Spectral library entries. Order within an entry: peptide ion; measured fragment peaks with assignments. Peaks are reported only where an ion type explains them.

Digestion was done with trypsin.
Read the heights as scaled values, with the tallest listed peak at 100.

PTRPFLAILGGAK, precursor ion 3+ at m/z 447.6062
* 120.08 | 21 (immonium F)
* 129.10 | 71 (y1-H2O)
* 218.15 | 15 (y2)
* 275.17 | 18 (y3)
* 332.19 | 60 (y4)
* 445.28 | 69 (y5)
* 558.36 | 33 (y6)
* 571.34 | 41 (a5)
* 599.33 | 77 (b5)
* 629.40 | 37 (y7)
* 684.42 | 17 (a6)
* 712.41 | 34 (b6)
* 755.46 | 27 (a7)
* 783.45 | 100 (b7)
* 896.54 | 22 (b8)
* 1243.75 | 57 (y12)
How sure: 0.99